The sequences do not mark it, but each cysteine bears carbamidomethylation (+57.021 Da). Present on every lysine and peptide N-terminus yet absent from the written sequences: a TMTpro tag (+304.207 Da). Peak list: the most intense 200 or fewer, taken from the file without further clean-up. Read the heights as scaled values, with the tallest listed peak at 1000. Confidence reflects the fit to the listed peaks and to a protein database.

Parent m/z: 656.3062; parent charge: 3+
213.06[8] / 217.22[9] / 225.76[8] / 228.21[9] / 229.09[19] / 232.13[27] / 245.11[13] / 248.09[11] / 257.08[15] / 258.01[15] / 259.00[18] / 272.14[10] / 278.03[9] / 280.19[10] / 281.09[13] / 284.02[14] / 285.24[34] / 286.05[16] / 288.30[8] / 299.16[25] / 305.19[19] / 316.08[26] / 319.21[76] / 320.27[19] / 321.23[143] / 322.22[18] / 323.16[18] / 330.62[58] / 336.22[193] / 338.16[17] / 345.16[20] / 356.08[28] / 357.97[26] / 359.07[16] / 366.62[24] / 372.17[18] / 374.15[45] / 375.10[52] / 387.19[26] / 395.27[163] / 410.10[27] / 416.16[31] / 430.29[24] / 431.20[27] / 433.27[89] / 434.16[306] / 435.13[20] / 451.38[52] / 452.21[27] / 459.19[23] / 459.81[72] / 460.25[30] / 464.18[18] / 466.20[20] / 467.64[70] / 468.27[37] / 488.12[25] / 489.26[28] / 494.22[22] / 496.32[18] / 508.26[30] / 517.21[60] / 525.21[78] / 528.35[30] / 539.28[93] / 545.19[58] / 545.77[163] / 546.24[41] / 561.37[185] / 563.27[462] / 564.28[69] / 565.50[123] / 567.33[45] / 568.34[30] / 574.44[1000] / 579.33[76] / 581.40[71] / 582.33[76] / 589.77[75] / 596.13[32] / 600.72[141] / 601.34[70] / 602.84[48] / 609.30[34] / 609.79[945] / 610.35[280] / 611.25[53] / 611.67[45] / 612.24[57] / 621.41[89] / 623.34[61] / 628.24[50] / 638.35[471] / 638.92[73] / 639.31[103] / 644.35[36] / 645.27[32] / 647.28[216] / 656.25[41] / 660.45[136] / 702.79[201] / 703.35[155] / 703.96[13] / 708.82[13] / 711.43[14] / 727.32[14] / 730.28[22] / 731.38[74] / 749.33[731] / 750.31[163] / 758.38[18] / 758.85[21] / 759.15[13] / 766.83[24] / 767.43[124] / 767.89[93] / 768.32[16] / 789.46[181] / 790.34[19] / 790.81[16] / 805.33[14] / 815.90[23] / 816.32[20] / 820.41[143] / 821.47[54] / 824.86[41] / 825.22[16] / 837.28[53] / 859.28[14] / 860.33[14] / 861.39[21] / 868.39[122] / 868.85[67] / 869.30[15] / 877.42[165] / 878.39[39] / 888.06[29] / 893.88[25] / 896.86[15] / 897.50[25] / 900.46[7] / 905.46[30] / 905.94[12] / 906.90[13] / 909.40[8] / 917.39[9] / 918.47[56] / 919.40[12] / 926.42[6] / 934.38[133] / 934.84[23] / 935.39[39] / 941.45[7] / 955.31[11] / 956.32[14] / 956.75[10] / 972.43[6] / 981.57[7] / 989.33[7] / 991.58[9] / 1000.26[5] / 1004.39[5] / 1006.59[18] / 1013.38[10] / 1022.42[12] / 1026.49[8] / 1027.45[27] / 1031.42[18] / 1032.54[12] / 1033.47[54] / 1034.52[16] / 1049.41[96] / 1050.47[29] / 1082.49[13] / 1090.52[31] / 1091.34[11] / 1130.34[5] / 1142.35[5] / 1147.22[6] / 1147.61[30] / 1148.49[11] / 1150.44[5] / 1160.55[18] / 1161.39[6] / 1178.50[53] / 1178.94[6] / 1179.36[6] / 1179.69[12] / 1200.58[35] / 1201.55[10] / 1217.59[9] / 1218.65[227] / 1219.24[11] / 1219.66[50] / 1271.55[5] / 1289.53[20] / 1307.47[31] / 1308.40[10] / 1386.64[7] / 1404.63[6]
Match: QQVEEDGGAWEDSGR
How sure: 0.99
Lower-ranked matches: n/a
Protein match: High-affnity carbon uptake protein Hat/HatR (KY5_4304c, A0A291QCH2)
Location: 532-546
Measured neutral mass: 1965.897 Da
Fragment ions: 232.13 = y2 | 319.21 = y3 | 434.16 = y4 | 563.27 = y5 | 749.33 = y6 | 820.41 = y7 | 877.42 = y8 | 934.38 = y9 | 1049.41 = y10 | 525.21 = y10^2+ | 1178.50 = y11 | 589.77 = y11^2+ | 1307.47 = y12 | 433.27 = b1 | 561.37 = b2 | 660.45 = b3 | 789.46 = b4 | 395.27 = b4^2+ | 918.47 = b5 | 1033.47 = b6 | 1090.52 = b7 | 545.77 = b7^2+ | 1147.61 = b8 | 574.44 = b8^2+ | 1218.65 = b9 | 609.79 = b9^2+ | 702.79 = b10^2+ | 767.43 = b11^2+ | 824.86 = b12^2+ | 868.39 = b13^2+ | 731.38 = y6-H2O | 565.50 = b8-H2O^2+ | 1200.58 = b9-H2O | 435.13 = y4 isotope | 564.28 = y5 isotope | 750.31 = y6 isotope | 790.34 = b4 isotope | 821.47 = y7 isotope | 878.39 = y8 isotope | 919.40 = b5 isotope | 1034.52 = b6 isotope | 1050.47 = y10 isotope | 1091.34 = b7 isotope | 1148.49 = b8 isotope | 1201.55 = b9-H2O isotope | 1308.40 = y12 isotope

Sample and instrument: The sample was sourced from Streptomyces formicae. Experimental condition: material: whole-cell biomass; medium: SFM agar; time: 5 days growth. Digest: trypsin. The fragmentation method was CID, and the measurements were made on Orbitrap Eclipse. The fragment scans are low resolution (about ±0.5 m/z).